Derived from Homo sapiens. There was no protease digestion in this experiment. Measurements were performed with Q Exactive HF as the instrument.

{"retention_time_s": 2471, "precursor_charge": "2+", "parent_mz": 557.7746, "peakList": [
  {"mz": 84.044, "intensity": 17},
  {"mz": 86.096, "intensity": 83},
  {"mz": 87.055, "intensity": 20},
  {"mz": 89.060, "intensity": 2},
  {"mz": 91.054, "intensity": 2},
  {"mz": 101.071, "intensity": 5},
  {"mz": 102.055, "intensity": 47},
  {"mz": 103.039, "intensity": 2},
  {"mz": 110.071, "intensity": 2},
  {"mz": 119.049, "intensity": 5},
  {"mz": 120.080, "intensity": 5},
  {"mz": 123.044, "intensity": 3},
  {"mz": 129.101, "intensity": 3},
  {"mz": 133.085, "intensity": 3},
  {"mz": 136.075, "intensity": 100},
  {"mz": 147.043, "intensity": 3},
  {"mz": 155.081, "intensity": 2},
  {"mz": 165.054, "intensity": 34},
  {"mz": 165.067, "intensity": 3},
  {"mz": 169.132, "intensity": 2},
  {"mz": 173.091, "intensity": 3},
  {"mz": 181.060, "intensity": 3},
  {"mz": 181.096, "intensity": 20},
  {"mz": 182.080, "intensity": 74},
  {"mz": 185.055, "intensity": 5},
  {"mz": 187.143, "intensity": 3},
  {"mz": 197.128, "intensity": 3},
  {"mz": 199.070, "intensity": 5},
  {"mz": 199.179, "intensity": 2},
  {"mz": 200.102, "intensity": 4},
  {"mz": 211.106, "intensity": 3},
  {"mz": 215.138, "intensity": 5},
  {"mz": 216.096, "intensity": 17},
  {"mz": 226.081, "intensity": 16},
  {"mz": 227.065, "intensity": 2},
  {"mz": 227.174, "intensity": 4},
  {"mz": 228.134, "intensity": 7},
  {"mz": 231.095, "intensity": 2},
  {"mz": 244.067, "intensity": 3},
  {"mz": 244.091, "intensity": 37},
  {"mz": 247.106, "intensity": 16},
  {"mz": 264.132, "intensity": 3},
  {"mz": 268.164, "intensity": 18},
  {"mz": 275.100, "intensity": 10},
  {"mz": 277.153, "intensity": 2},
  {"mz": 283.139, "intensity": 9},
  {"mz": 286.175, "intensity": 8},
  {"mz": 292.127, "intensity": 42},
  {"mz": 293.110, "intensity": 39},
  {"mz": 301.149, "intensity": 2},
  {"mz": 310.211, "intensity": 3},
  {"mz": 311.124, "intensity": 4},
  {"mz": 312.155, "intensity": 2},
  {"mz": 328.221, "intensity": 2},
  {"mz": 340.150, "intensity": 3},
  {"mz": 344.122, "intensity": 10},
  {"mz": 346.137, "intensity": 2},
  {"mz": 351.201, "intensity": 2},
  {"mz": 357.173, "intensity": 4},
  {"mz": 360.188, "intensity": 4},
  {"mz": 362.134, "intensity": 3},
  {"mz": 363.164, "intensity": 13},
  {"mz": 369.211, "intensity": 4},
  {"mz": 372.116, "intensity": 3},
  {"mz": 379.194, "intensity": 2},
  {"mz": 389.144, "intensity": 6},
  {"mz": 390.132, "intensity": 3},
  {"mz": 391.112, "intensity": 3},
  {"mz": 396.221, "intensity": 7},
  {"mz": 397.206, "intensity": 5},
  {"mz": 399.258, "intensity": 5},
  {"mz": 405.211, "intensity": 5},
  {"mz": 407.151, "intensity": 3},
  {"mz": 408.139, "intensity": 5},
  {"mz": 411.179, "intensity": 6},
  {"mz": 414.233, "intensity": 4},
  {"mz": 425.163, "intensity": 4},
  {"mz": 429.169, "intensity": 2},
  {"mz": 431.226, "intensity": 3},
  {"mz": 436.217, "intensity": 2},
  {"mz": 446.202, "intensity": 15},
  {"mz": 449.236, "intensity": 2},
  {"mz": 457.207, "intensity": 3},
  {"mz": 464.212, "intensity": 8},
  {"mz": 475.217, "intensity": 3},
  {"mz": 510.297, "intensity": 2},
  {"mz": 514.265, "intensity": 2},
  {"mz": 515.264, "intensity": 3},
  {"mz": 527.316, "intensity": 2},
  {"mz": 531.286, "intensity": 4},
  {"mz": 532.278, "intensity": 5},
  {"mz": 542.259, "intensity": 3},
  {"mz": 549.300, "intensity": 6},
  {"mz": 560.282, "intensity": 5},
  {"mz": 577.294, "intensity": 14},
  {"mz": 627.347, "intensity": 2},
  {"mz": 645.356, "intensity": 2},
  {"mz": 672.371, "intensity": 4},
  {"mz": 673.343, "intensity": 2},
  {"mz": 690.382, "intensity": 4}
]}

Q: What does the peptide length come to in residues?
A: 9 amino acid residues.

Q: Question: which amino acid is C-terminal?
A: Tyrosine (Y)

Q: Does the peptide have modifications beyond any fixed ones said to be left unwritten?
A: No.

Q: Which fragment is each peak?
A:
ion	m/z
imm. E-H2O	84.044
imm. L/I	86.096
imm. N	87.055
imm. Q	101.071
imm. E	102.055
imm. Y	136.075
int AT-H2O	155.081
int AT	173.091
y1	182.080
int TL-CO	187.143
int TL-H2O	197.128
int LI-CO	199.179
int QA	200.102
int TL	215.138
int NE-CO	216.096
int NE-H2O	226.081
int LI	227.174
int IN	228.134
int NE	244.091
a2	264.132
int ATL-H2O	268.164
b2-NH3	275.100
int QAT-H2O	283.139
int ATL	286.175
b2	292.127
y2-H2O	293.110
int QAT	301.149
int TLI-H2O	310.211
y2	311.124
int TLI	328.221
b3-NH3	346.137
int INE	357.173
b3	363.164
int ATLI	399.258
y3-H2O	407.151
y3-NH3	408.139
int QATL	414.233
y3	425.163
a4	436.217
b4-H2O	446.202
b4	464.212
a5	549.300
b5	577.294
b6-H2O	672.371
b6	690.382

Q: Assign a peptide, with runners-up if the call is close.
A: YQATLINEY
Est. probability: 99%

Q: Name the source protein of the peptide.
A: Calcium homeostasis endoplasmic reticulum protein (CHERP, Q8IWX8), residues 291 to 299.